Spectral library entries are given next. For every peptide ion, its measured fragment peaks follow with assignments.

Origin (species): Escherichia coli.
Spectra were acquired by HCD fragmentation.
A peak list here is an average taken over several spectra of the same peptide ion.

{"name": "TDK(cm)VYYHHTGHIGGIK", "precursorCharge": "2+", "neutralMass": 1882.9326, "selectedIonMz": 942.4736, "data": [[147.113, 17.3, "y1"], [169.098, 21.9], [186.124, 43.9], [317.219, 18.9, "y3"], [374.240, 100.0, "y4"], [385.172, 28.7, "b3-H2O"], [402.199, 23.2], [444.245, 34.7], [487.324, 43.1, "y5"], [501.267, 50.4], [607.310, 19.3], [664.329, 24.1], [681.405, 34.5, "y7"], [684.825, 18.2], [698.824, 27.5], [702.379, 79.3], [741.376, 19.2], [770.385, 23.2], [782.455, 51.2, "y8"], [812.386, 50.2], [833.945, 76.2], [854.931, 33.4], [868.931, 45.5], [919.511, 82.8, "y9"], [919.970, 18.8], [932.976, 67.0], [964.453, 37.2], [976.536, 19.0], [1056.570, 55.8, "y10"], [1101.515, 19.1], [1113.592, 43.3], [1180.555, 17.3], [1181.552, 25.2], [1219.632, 38.6, "y11"], [1276.657, 25.0], [1382.698, 57.2, "y12"], [1396.640, 26.6], [1439.721, 33.5], [1481.758, 24.4, "y13"], [1509.725, 21.9]]}
Confidence in the match: 99%